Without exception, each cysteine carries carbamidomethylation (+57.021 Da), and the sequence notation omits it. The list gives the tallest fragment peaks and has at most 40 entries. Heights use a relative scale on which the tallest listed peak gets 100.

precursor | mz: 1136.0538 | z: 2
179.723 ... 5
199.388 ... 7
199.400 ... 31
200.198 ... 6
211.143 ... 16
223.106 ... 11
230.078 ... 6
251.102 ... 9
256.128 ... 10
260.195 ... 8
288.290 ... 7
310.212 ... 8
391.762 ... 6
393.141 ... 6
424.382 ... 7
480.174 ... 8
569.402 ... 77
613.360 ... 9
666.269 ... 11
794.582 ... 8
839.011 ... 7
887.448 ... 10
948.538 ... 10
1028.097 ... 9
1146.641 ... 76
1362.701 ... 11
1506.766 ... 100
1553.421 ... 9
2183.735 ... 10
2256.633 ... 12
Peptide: VSSYNDVGSSEPTYSEPLVIK
Certainty: probable
Mods: none
Molecular formula: C100H155N23O37
Error: -1.0 ppm
Share of listed intensity explained: 72%
Bonds covered: 7 of 20
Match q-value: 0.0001
Measured neutral mass: 2270.093 Da
Identified fragments:
1506.766	y14
569.402	y5
1146.641	y10
211.143	int(PL)
1362.701	y12
666.269	b6
223.106	int(SY-CO)
256.128	b3-H2O
948.538	y8
251.102	int(SY)
480.174	int(SYND)
310.212	int(PLV)
260.195	y2
393.141	int(YND)
230.078	int(ND)

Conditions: Sample organism: Schistosoma mansoni. Experimental condition: material: esophageal fragment of adult worm; time: adult, 45 days after mouse infection. Digestion enzyme: trypsin. MS used: Q Exactive HF.